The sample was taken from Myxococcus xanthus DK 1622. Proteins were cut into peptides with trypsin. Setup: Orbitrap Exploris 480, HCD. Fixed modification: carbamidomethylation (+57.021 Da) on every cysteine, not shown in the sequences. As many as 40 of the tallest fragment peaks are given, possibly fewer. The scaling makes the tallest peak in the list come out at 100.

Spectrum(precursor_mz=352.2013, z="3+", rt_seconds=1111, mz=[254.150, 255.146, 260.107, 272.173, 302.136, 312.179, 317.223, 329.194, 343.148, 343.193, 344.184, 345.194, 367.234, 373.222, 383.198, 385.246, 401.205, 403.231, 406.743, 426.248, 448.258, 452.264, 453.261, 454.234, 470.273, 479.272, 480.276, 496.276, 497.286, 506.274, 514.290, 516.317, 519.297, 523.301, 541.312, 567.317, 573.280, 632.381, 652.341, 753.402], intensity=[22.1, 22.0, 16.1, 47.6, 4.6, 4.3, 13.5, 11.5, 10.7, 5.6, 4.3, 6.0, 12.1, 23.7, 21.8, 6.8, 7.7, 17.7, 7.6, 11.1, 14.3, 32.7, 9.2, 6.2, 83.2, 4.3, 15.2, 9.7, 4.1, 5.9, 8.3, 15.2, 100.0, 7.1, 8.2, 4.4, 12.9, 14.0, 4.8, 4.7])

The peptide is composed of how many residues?
10 amino acid residues.

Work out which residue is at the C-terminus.
Arginine (R).

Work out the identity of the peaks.
272.173: y(2)
373.222: y(3)
470.273: y(4)
541.312: y(5)
385.246: b(4)
514.290: b(5)
255.146: y(2)-NH3
452.264: y(4)-H2O
523.301: y(5)-H2O
652.341: y(6)-H2O
367.234: b(4)-H2O
496.276: b(5)-H2O
567.317: b(6)-H2O
302.136: internal TEA
344.184: internal LTE
401.205: internal GLTE

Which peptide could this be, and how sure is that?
{"LGLTEAPTPR": 0.99}
Apparently also in the isolation window: ALAMGLK [z=2] - y(3) 317.223, y(4) 448.258, y(5) 519.297, y(6) 632.381